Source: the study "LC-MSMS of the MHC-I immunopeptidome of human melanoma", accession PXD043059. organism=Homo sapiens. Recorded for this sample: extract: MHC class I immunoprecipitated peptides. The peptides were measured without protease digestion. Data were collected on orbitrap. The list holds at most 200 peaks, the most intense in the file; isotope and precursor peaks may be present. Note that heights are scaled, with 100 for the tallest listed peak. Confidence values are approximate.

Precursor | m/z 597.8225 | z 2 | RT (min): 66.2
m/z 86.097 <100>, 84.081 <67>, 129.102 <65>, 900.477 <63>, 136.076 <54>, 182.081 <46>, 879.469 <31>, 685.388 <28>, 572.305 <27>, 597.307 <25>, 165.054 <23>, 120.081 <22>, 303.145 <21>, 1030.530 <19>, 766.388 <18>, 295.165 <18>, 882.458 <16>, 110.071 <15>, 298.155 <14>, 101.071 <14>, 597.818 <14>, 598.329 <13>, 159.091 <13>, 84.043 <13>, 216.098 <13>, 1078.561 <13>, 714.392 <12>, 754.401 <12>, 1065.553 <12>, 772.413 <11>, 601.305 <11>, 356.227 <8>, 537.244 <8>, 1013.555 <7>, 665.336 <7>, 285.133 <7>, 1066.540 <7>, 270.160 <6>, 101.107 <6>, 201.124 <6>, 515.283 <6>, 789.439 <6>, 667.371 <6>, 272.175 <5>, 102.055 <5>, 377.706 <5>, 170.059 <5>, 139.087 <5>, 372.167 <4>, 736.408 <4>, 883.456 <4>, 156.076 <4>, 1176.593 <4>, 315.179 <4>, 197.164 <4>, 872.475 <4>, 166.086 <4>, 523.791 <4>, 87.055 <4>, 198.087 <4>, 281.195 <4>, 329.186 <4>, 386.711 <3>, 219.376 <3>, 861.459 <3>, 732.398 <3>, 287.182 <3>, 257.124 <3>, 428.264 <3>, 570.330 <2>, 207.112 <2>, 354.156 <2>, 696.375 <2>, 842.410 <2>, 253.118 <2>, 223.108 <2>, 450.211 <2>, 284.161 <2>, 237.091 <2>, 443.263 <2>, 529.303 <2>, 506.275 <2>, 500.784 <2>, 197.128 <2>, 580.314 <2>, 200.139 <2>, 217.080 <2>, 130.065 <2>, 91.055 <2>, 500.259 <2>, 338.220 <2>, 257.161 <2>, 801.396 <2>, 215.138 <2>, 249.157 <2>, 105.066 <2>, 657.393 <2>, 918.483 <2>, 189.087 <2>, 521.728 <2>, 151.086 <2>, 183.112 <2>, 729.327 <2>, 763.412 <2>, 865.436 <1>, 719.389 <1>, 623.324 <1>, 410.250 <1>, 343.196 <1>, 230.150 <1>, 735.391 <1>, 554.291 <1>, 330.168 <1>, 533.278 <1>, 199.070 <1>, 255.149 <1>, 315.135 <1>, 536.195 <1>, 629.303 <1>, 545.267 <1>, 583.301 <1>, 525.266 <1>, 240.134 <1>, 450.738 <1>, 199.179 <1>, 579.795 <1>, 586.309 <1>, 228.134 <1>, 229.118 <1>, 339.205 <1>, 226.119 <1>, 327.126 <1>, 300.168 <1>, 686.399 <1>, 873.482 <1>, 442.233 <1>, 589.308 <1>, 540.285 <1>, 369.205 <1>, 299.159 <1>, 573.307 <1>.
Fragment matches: 84.043 imm(E-H2O), 84.081 imm(K-NH3), 86.097 imm(L/I), 101.071 imm(Q), 101.107 a(1), 102.055 imm(E), 136.076 imm(Y), 182.081 y(1), 183.112 int LS-H2O, 189.087 int SE-CO, 198.087 int SQ-H2O, 199.070 int SE-H2O, 200.139 int QV-CO, 201.124 int LS, 216.098 int SQ, 217.080 int SE, 228.134 int QV, 240.134 b(2)-NH3, 257.161 b(2), 295.165 y(2), 330.168 int SEL, 338.220 b(3)-H2O, 339.205 b(3)-NH3, 343.196 b(6)²⁺, 356.227 b(3), 377.706 b(7)-H2O²⁺, 386.711 b(7)²⁺, 442.233 b(8)-NH3²⁺, 443.263 b(4), 450.738 b(8)²⁺, 554.291 b(5)-H2O, 572.305 b(5), 573.307 b(5) isotope, 589.308 precursor-NH3²⁺, 597.818 precursor²⁺, 657.393 a(6), 667.371 b(6)-H2O, 685.388 b(6), 754.401 b(7)-H2O, 772.413 b(7), 882.458 b(8)-H2O, 883.456 b(8)-H2O isotope, 900.477 b(8), 1013.555 b(9), 1066.540 y(9)
Top hit: KQVSELSQLY
Assignment confidence: secure, 99%
Modifications: none
Molecular formula: C53H87N13O18
Calculated monoisotopic mass: 1193.6292 Da
Precursor error: +1.0 ppm
Bonds covered: 9 of 9
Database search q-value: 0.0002
Taxon: Homo sapiens
Precursor neutral mass: 1193.630 Da